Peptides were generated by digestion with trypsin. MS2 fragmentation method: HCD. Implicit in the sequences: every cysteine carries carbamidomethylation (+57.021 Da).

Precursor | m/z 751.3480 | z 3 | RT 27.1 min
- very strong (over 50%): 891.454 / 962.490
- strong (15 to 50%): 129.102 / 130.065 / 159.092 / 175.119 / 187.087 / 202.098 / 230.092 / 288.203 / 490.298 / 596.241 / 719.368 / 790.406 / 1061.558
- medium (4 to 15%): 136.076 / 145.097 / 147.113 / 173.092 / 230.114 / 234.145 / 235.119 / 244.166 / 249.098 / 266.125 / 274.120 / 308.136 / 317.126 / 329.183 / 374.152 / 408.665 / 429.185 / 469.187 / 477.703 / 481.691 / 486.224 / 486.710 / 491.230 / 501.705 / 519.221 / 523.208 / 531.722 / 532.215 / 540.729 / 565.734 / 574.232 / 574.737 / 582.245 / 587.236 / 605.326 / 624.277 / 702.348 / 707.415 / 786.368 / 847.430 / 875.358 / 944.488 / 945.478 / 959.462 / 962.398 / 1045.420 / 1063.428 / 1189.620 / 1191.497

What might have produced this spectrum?
(+43.01)-WSPHHNCTQVATANDTTLR
P(correct): 99%

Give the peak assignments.
145.097 = internal-AT-CO, 159.092 = immonium W, 173.092 = internal-AT, 175.119 = y1, 202.098 = a1, 230.092 = b1, 230.114 = internal-TQ, 235.119 = internal-PH, 288.203 = y2, 317.126 = b2, 329.183 = internal-TQV, 481.691 = b7++, 486.224 = internal-PHHN, 490.298 = y4, 523.208 = b8-H2O++, 532.215 = b8++, 587.236 = b9-H2O++, 596.241 = b9++, 605.326 = y5, 702.348 = y6-NH3, 719.368 = y6, 790.406 = y7, 891.454 = y8, 944.488 = y9-H2O, 959.462 = y17-H2O++, 962.490 = y9, 1061.558 = y10, 1189.620 = y11

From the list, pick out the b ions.
b1, b2, b7, b8 and b9.

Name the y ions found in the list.
y1, y2, y4, y5, y6, y7, y8, y9, y10 and y11.

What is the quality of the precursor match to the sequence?
By calculation the m/z is 751.3469, which means an error of +1.5 ppm.